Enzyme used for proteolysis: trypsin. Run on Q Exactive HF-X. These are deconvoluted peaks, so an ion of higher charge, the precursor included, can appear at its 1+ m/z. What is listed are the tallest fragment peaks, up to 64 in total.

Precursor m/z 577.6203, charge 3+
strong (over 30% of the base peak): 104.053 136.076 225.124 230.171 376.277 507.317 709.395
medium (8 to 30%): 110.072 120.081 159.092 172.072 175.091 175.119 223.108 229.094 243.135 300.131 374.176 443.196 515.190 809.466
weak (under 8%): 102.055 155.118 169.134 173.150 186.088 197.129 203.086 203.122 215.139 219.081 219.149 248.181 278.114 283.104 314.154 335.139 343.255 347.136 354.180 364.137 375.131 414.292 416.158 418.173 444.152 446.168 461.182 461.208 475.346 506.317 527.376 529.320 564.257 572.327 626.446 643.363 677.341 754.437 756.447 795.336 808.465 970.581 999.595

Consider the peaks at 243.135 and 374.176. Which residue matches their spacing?
With a residue mass of 131.040, methionine (M) matches the gap of 131.041.

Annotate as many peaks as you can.
| m/z | ion |
|---|---|
| 102.055 | a1 |
| 104.053 | immonium M |
| 136.076 | immonium Y |
| 172.072 | internal NG |
| 175.091 | internal MA-CO |
| 186.088 | internal GGA |
| 203.086 | internal MA |
| 215.139 | a2 |
| 219.081 | internal MS |
| 225.124 | b2-H2O |
| 229.094 | internal NGG |
| 230.171 | cleaved tag |
| 243.135 | b2 |
| 278.114 | internal YN |
| 300.131 | internal NGGA |
| 335.139 | internal YNG |
| 374.176 | b3 |
| 376.277 | y1 |
| 443.196 | b4-H2O |
| 461.208 | b4 |
| 507.317 | y2 |
| 709.395 | y4 |
| 795.336 | b7 |
| 808.465 | y5 |

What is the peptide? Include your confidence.
[Acetyl]-SIMSYNGGAVMAMK[TMT6plex] (confidence 99%)

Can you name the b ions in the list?
b2, b3, b4 and b7.

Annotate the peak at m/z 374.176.
What appears at m/z 374.176 is b3, namely the first 3 residues (SIM), charge 1+.

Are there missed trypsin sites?
There are none.

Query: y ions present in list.
y1, y2, y4 and y5.